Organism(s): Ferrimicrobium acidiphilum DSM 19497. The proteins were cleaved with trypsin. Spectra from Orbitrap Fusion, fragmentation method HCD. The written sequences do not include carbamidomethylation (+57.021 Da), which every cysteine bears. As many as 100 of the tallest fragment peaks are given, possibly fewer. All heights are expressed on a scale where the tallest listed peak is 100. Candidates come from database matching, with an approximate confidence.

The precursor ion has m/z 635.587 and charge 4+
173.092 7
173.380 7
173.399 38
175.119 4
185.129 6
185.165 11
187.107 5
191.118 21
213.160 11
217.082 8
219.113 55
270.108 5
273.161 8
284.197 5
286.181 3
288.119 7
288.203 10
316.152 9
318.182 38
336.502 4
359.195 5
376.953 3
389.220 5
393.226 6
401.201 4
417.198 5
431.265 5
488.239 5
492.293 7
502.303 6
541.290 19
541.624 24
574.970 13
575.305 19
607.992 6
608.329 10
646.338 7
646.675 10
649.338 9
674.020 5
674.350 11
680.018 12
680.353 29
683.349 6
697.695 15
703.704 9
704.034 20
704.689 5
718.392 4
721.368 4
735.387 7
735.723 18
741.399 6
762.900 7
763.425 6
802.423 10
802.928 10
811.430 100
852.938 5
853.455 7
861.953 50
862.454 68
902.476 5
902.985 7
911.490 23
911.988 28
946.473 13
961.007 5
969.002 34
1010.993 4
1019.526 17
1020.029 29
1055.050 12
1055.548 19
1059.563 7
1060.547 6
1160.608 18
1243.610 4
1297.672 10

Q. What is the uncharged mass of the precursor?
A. The calculation (m/z − 1.00728) × 4 returns 2538.319 Da.

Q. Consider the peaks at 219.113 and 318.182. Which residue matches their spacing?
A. The gap is 99.069, which matches valine (V), residue mass 99.068.

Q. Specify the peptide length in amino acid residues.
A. 23 residues in total.

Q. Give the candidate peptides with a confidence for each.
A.
1. FAVLATDVTPNLHTIDTTHVFAR: near certain

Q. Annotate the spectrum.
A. y14++ at 811.430; y15++ isotope at 862.454; b2+ at 219.113; y15++ at 861.953; b3+ at 318.182; y17++ at 969.002; y18++ isotope at 1020.029; y18+++ isotope at 680.353; y16++ isotope at 911.988; y14+++ isotope at 541.624; y16++ at 911.490; a2+ at 191.118; y19+++ isotope at 704.034; y14+++ at 541.290; y15+++ isotope at 575.305; y19++ isotope at 1055.548; y10+ at 1160.608; y18++ at 1019.526; y8+ at 946.473; y15+++ at 574.970; y19++ at 1055.050; y18+++ at 680.018; internal VL at 213.160; internal VL-CO at 185.165; y14-H2O++ isotope at 802.928; y16+++ isotope at 608.329; y17+++ isotope at 646.675; y11+ at 1297.672; y14-H2O++ at 802.423; y11++ at 649.338; y19+++ at 703.704; internal TDV at 316.152; internal TD at 217.082; y13++ at 762.900; y9+ at 1059.563; y4+ at 492.293; y16-NH3++ at 902.985; internal ATD at 288.119; internal AT at 173.092; y17+++ at 646.338; b19+++ at 683.349; y3+ at 393.226; y16+++ at 607.992; b5+ at 502.303; y20+++ at 741.399; internal LA at 185.129; internal AVL at 284.197; internal TDVT at 417.198; internal ATD-H2O at 270.108; y15-H2O++ at 852.938; b4+ at 431.265; y16-H2O++ at 902.476; y1+ at 175.119

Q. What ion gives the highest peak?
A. mz=811.430; ion=y14++; description=the last 14 residues (PNLHTIDTTHVFAR), charge 2+

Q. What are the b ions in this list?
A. b2, b3, b4, b5 and b19.

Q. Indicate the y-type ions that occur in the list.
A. y1, y3, y4, y8, y9, y10, y11, y13, y14, y15, y16, y17, y18, y19 and y20.

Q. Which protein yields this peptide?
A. Type I restriction enzyme EcoKI subunit R (FEAC_19760, A0A0D8FT05), residues 1333 to 1355.